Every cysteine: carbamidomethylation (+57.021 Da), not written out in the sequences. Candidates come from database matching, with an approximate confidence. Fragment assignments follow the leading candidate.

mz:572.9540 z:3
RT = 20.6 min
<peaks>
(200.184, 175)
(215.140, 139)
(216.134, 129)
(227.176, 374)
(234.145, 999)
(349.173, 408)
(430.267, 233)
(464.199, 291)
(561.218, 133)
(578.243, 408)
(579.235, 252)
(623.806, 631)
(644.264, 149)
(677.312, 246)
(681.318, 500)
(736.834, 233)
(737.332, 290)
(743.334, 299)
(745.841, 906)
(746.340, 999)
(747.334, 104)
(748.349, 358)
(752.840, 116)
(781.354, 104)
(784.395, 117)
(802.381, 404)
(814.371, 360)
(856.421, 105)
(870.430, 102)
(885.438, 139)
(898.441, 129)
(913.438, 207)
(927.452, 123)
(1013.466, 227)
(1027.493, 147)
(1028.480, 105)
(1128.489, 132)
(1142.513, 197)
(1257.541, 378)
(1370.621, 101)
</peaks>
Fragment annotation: {"234.145": "y2 +SK", "349.173": "y3 +D", "464.199": "y4 +D", "578.243": "y5 +N", "677.312": "y6 +V", "748.349": "y7 +A", "623.806": "y12(2+)", "681.318": "y13(2+) +N[Deamidated]", "745.841": "y14(2+) +E", "802.381": "y15(2+) +L", "227.176": "b2 +LL", "870.430": "b8", "216.134": "y2-18", "561.218": "y5-17", "736.834": "y14-18(2+)", "737.332": "y14-17(2+)", "746.340": "y14(2+)+i"}
Candidates: {"LLEN[Deamidated]GRDAVAVNDDSK": 0.99}
Modified residues: deamidation on N4
Elemental formula: C70H117N21O29
Monoisotopic mass: 1715.8326 Da
Precursor mass error: +4.4 ppm
Backbone bonds with an ion: 11 of 15
Precursor neutral mass: 1715.840 Da

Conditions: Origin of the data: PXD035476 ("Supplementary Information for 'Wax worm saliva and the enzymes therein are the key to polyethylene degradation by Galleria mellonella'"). Origin (species): Galleria mellonella. Conditions of this sample: material: saliva; time: larva; medium: beeswax. Proteins were digested with trypsin. Analysis was carried out on Q Exactive HF.